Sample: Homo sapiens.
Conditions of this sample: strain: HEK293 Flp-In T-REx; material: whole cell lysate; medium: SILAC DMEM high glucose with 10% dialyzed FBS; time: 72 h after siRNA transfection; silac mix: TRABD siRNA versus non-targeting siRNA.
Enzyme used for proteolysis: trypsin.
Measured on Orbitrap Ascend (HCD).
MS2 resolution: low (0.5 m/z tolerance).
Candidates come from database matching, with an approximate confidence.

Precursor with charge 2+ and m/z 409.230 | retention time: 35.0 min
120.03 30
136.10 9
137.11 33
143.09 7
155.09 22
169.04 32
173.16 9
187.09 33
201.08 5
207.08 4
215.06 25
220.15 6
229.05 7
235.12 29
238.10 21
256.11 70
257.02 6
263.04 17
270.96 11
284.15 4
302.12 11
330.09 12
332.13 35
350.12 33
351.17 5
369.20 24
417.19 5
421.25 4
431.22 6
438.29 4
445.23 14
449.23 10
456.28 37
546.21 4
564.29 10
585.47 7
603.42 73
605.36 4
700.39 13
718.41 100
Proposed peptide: VDFSITK(+8) - 99%
Theoretical neutral mass: 816.4473 Da; Cleavages seen: 6 of 6; Protein: Transformer-2 protein homolog beta (TRA2B, P62995); Position in protein: 191-197; Species: Homo sapiens; Residues whose order the peaks leave open: none
Marked peaks: y1 at 155.09; y2 at 256.11; y3 at 369.20; y4 at 456.28; y5 at 603.42; y5²⁺ at 302.12; y6 at 718.41; b2 at 215.06; b4 at 449.23; y1-H2O at 137.11; y2-H2O at 238.10; y4-H2O at 438.29; y5-H2O at 585.47; y6-H2O at 700.39; b4-H2O at 431.22; a2 at 187.09; a4 at 421.25; imm(F) at 120.03